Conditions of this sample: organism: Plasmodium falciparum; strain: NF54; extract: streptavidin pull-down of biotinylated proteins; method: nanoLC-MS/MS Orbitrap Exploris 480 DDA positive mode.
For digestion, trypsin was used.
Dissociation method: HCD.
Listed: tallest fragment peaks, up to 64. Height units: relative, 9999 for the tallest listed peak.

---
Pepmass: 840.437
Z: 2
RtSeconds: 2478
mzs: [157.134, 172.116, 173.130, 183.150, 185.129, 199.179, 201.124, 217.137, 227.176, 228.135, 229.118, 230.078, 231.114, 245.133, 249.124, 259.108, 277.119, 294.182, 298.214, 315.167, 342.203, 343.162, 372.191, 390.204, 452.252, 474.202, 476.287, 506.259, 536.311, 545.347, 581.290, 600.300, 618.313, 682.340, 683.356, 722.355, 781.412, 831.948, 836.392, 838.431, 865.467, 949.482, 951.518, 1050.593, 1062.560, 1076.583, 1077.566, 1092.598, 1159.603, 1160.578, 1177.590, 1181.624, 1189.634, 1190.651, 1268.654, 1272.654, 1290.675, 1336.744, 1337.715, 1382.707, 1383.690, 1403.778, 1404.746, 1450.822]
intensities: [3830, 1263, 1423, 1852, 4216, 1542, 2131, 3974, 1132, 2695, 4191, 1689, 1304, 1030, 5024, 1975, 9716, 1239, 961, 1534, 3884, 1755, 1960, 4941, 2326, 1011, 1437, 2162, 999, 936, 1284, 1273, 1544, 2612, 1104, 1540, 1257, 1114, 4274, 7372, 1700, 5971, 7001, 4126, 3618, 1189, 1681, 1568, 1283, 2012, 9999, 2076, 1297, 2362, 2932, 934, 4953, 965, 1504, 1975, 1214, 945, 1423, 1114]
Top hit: EFLIDILNDMSNKK
Confidence: 0.99
Calculated mass: 1678.8600 Da; Explained intensity: 43%; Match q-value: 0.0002; Order taken from the database: E1-F2, D9-M10, S11-K14
Interpreted peaks: 476.29 -> y4; 722.36 -> y6; 836.39 -> y7; 949.48 -> y8; 1062.56 -> y9; 1177.59 -> y10; 1290.68 -> y11; 1403.78 -> y12; 277.12 -> b2; 390.20 -> b3; 618.31 -> b5; 1160.58 -> y10-NH3; 1272.65 -> y11-H2O; 259.11 -> b2-H2O; 372.19 -> b3-H2O; 600.30 -> b5-H2O; 249.12 -> a2; 342.20 -> internal-LID; 343.16 -> internal-LND; 474.20 -> internal-LNDM